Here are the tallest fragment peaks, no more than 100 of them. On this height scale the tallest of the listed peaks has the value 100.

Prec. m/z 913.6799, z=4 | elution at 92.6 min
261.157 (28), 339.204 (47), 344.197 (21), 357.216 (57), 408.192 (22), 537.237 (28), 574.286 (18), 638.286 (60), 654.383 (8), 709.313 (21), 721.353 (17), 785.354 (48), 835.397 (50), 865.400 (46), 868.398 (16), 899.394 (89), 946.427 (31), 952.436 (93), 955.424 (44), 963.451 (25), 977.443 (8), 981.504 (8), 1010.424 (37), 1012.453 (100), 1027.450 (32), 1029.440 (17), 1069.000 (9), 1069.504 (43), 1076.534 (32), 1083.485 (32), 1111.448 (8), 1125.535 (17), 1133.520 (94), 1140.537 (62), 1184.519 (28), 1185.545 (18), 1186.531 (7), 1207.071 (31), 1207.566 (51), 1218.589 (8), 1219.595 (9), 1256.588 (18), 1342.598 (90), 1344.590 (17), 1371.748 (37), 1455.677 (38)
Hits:
1. DKLPSIGSDLEGDGDAHMNALEFVLQNFTEM[Oxidation]NK	90%
Molecular formula: C156H243N41O56S2; Calculated mass: 3650.6869 Da; Mass error: +1.0 ppm; Bond coverage: 14 of 32; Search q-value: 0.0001; Order not shown by the fragments: D1-L3, P4-I6, G7-A20, N32-K33
Identified fragments:
y2: 261.157
b3-H2O: 339.204
y3-CH4SO: 344.197
b3: 357.216
y3: 408.192
y4: 537.237
y5-CH4SO: 574.286
y5: 638.286
b6: 654.383
y6-CH4SO: 721.353
y6: 785.354
y7-CH4SO: 835.397
y7: 899.394
y8-CH4SO: 963.451
y8-NH3: 1010.424
b20++: 1012.453
y8: 1027.450
b21++: 1069.000
y9-CH4SO: 1076.534
y19-H2O++: 1125.535
b22++: 1133.520
y9: 1140.537
b23++: 1207.071
b23++ isotope: 1207.566
b24++: 1256.588

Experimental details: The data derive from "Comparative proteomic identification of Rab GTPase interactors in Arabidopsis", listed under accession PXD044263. Sampled organism(s): Arabidopsis thaliana. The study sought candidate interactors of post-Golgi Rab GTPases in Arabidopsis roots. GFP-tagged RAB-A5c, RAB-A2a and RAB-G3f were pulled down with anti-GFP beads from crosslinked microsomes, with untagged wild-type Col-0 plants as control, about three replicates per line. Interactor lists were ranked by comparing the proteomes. Conditions of this sample: strain: Col-0; material: roots; treatment: naphthyl acetic acid; dose: 5 µM; time: 3 days after treatment (17 days growth); medium: 0.3x Murashige and Skoog, 1% sucrose, liquid; extract: anti-GFP co-immunoprecipitation of crosslinked microsomes. The proteins underwent trypsin digestion. Instrument = Q Exactive.